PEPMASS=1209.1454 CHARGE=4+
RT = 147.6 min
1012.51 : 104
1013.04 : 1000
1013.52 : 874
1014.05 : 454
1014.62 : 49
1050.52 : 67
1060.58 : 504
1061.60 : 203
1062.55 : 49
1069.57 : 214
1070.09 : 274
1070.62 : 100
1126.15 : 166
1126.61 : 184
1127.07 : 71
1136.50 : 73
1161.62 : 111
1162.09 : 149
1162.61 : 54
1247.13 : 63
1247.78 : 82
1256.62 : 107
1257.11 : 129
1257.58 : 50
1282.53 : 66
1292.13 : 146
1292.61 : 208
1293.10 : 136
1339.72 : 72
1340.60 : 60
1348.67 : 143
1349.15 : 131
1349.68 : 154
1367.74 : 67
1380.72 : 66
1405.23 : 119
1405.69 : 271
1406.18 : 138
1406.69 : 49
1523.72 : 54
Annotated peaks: 1013.04 [y13++], 1060.58 [b7+], 1061.60 [b7+ iso1], 1069.57 [y14++], 1126.15 [y15++], 1161.62 [y16++], 1247.78 [b20-H2O++], 1257.11 [b20++], 1282.53 [y19++], 1292.61 [b21++], 1339.72 [b22-H2O++], 1348.67 [b22++], 1380.72 [y10+], 1405.69 [b23++], 1523.72 [y23++]
Proposed peptides:
1. [+304.2071]-IQQDTGIPEEDQELLQEAGLALIPDK[+304.2071]PATQC[+57.0215]ISDGK[+304.2071] (highly likely)
Elemental formula: C191[13C]21H349N47[15N]6O71S
Theoretical neutral mass: 4832.5575 Da
Bonds covered: 8 of 35
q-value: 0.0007
Protein: Inhibitor of nuclear factor kappa-B kinase subunit beta (IKBKB, O14920)
Position in protein: 340-375
Organism: Homo sapiens
Observed mass: 4832.552 Da

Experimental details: The sample comes from Homo sapiens. The sample: strain: Ramos; material: cells; extract: streptavidin enrichment of probe-labelled proteins (protein-directed ABPP); method: TMT multiplex, MS3, Orbitrap; multiplexed conditions: DMSO or competitors FWG-1A, FWG-1B, FWG-2A, FWG-2B (50 µM, 3 h) followed by alkyne probes FWG-3A, FWG-3B, FWG-4A, FWG-4B (10 µM, 1 h); fraction: 06. Digestion was done with trypsin. Fragmentation type: CID. The fragment scans are low resolution (about ±0.5 m/z).